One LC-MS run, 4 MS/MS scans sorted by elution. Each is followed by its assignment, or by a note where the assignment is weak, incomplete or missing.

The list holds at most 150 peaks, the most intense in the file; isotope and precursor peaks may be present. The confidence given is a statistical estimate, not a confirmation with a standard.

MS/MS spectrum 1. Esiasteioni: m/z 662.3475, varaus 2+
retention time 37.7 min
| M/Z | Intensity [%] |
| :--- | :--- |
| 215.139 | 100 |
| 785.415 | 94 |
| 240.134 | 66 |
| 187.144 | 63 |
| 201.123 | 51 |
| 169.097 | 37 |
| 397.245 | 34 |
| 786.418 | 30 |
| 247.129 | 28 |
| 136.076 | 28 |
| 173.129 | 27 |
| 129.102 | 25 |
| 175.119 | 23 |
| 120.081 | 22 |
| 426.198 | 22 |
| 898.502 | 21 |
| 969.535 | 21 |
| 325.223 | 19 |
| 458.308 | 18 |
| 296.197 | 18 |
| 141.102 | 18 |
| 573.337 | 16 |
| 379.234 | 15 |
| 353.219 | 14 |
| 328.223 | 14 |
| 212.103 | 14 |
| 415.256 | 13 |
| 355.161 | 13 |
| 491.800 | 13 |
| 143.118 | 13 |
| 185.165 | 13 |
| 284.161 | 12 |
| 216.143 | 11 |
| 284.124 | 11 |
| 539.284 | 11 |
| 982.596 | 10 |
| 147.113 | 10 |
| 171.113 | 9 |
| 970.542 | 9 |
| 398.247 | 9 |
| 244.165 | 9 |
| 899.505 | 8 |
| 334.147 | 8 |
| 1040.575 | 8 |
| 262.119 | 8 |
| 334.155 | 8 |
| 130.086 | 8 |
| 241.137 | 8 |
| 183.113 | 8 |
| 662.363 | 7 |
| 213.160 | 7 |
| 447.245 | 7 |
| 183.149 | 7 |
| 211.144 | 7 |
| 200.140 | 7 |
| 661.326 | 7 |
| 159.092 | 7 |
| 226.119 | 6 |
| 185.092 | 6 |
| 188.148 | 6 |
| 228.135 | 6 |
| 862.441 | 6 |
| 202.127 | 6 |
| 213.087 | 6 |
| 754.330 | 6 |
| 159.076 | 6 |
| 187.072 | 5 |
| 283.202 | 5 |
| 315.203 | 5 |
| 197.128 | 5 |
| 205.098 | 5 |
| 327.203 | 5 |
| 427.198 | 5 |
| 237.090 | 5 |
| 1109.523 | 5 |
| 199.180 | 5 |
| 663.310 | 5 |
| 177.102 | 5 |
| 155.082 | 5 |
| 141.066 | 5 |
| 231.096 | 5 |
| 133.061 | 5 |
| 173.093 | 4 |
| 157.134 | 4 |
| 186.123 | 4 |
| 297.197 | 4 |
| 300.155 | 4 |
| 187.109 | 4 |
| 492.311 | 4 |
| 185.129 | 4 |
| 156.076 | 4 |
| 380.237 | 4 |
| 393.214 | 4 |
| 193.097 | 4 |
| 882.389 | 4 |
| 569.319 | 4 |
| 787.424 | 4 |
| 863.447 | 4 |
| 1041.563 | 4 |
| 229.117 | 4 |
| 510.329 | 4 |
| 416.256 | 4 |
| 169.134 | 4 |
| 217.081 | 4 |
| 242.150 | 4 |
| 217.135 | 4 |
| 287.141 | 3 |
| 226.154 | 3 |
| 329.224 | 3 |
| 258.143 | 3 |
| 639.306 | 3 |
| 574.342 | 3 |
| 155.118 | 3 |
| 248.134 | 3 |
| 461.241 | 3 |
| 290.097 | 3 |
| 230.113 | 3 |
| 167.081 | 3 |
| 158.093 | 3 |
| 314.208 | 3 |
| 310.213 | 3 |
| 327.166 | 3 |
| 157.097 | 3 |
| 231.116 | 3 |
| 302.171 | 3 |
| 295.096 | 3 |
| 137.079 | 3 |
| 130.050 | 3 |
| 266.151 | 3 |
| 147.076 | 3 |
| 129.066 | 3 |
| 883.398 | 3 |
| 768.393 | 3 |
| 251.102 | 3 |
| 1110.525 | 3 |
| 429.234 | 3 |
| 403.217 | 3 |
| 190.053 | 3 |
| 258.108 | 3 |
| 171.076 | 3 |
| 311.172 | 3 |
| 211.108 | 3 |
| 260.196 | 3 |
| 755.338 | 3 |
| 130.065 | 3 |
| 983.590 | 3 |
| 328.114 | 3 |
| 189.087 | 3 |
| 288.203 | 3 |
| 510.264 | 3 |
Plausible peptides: no confident match

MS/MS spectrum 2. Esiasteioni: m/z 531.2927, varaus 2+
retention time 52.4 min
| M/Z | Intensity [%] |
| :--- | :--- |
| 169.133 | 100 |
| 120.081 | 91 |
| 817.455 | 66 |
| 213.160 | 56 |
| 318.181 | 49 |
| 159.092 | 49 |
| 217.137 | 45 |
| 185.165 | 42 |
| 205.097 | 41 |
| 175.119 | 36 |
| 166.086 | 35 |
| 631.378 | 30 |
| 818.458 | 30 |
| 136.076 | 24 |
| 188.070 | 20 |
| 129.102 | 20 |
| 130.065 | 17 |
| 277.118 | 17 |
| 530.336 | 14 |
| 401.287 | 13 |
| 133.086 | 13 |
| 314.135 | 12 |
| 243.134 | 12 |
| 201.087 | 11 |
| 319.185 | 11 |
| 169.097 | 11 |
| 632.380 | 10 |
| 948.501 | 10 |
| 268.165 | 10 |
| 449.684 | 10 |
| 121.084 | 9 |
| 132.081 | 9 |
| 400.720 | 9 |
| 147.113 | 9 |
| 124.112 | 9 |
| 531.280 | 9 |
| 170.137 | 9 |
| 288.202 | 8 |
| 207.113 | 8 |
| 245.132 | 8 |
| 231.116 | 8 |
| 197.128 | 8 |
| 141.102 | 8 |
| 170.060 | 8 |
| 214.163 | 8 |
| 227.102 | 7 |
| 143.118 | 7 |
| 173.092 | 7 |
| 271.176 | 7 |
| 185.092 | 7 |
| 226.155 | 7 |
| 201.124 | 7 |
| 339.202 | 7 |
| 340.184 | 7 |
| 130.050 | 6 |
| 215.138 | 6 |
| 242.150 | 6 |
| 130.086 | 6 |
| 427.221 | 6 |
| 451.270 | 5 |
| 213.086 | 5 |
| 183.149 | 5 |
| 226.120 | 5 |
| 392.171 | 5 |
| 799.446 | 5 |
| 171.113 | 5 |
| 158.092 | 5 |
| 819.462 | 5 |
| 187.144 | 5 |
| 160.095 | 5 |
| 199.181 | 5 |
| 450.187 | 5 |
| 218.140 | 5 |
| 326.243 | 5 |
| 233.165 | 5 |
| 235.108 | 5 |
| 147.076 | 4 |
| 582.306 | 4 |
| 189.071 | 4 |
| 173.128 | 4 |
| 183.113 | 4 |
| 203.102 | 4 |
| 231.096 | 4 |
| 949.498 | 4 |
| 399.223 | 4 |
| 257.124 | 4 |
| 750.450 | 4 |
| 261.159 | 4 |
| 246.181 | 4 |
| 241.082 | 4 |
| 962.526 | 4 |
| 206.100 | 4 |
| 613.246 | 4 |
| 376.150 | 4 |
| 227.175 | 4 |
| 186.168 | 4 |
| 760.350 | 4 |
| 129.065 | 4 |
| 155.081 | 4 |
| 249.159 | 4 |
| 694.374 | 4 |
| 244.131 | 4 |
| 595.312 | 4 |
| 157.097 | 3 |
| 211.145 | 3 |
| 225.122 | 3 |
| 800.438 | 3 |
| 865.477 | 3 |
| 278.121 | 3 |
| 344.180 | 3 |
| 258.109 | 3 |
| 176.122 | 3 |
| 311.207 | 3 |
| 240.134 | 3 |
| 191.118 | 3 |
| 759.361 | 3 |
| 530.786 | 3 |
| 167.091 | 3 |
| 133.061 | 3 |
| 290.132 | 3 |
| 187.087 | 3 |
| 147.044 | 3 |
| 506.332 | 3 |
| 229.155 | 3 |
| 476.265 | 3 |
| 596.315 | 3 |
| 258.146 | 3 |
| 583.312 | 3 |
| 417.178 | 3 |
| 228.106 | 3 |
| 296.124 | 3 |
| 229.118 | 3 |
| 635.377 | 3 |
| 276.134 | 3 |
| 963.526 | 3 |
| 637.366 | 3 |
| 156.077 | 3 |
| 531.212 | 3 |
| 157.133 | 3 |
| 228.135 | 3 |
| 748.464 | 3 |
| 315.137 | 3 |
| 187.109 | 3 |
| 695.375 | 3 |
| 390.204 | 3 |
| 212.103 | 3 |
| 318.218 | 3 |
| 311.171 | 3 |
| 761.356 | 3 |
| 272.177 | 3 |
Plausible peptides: unidentified

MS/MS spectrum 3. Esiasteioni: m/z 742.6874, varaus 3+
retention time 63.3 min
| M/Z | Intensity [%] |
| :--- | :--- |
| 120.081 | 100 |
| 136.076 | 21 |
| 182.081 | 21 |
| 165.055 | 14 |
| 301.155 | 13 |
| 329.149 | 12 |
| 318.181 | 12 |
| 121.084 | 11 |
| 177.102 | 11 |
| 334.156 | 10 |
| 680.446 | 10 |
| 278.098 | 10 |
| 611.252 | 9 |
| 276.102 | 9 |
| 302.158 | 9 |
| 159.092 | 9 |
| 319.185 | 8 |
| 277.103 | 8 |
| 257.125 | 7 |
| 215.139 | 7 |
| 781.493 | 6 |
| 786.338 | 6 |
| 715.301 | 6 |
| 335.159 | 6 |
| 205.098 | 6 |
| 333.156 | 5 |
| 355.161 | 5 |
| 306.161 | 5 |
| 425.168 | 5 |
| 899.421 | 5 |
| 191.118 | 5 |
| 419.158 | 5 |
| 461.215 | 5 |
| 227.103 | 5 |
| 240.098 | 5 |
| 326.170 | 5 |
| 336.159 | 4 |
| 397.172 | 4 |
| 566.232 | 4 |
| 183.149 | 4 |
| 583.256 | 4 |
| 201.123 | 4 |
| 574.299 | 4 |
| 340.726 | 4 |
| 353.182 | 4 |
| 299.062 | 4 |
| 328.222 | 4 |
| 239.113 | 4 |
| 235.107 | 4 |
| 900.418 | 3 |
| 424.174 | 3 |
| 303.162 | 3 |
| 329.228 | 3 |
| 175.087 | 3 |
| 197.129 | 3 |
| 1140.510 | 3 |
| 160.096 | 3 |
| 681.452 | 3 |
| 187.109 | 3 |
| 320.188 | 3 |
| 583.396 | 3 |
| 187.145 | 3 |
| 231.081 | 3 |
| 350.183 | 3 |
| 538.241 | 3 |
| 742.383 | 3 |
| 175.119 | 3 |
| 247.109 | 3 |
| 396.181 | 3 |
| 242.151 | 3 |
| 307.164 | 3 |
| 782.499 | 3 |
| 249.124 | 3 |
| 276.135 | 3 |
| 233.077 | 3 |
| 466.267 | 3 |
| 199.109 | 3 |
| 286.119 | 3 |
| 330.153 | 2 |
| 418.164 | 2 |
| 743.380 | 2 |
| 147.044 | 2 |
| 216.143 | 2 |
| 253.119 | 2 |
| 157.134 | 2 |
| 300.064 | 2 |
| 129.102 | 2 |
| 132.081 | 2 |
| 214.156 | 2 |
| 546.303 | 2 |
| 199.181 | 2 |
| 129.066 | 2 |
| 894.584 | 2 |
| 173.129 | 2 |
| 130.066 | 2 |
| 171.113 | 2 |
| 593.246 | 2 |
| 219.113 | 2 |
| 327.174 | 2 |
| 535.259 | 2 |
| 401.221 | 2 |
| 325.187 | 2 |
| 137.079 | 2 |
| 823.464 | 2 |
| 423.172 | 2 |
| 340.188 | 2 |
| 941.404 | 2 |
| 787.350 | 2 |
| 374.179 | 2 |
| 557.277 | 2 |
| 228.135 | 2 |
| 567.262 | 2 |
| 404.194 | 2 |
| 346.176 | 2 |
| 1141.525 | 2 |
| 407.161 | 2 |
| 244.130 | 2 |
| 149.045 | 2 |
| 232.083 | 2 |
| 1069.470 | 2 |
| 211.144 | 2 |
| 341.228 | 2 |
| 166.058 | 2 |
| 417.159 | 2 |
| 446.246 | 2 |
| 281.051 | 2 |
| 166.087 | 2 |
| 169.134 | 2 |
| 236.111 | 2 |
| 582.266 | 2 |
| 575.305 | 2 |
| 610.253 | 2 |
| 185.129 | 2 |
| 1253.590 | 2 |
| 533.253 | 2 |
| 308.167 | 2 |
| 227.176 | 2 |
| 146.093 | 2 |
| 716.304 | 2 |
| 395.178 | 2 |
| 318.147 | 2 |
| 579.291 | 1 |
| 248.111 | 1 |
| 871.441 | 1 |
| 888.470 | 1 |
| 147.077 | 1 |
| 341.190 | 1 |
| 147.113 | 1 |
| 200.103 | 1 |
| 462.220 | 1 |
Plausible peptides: no peptide assigned

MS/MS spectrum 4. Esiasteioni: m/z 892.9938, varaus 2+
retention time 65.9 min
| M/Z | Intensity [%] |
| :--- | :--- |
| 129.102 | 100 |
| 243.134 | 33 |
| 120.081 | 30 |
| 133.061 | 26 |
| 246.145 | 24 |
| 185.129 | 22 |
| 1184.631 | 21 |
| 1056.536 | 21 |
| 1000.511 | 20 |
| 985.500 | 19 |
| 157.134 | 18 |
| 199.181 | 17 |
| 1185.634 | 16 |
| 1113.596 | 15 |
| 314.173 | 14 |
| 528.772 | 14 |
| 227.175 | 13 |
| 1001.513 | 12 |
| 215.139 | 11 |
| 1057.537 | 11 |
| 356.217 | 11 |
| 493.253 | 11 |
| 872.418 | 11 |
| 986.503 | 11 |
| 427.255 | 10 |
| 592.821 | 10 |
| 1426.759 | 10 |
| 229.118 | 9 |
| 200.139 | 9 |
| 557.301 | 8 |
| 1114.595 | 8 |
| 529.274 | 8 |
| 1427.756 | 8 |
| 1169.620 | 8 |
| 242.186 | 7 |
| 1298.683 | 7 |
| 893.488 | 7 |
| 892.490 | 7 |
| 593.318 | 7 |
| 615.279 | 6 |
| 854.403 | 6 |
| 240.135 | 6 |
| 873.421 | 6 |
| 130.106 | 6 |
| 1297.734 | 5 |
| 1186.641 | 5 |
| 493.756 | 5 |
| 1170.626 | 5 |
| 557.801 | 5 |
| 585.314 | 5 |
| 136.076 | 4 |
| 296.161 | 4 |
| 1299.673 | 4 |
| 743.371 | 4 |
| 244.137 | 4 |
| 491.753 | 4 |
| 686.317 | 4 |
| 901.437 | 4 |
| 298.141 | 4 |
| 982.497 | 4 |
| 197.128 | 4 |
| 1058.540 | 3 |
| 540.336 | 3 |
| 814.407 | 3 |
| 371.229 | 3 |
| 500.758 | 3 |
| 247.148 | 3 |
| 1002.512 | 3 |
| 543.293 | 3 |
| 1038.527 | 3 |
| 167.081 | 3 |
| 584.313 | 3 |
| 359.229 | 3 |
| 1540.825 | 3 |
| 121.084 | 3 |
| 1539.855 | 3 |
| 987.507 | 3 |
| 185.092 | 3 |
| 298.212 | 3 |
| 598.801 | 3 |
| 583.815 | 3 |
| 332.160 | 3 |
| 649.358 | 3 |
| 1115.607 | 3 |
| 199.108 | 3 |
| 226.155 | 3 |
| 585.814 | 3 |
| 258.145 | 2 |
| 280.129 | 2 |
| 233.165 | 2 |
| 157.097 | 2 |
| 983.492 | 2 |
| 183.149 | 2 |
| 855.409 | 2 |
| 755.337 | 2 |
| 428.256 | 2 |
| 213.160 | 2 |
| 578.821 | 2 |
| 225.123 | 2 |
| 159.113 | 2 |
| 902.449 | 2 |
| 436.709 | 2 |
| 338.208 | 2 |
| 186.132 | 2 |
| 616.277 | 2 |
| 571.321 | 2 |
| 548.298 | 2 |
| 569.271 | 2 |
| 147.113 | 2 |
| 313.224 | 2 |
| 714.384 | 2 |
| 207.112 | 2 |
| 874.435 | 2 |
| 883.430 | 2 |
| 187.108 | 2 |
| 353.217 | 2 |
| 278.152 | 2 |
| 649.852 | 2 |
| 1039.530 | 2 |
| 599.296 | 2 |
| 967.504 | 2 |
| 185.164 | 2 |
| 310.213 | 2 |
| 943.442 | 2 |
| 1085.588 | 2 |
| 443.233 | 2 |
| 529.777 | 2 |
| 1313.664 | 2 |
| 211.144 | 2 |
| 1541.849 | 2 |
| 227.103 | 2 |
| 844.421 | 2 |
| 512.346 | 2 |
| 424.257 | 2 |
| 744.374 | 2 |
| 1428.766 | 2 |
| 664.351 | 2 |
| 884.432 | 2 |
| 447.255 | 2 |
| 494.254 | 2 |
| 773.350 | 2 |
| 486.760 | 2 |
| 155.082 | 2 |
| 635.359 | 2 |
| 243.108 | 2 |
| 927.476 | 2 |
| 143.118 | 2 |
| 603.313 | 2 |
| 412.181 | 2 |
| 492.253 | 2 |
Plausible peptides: no peptide assigned

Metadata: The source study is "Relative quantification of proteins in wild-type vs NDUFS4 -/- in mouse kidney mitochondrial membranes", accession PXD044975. The sample was taken from Mus musculus. Sample conditions: material: kidney mitochondrial membranes; genotype: wild type; health: healthy; time: age 4-5 weeks. Proteolytic enzyme: trypsin. The spectra come from Q Exactive HF, and fragmentation was by HCD.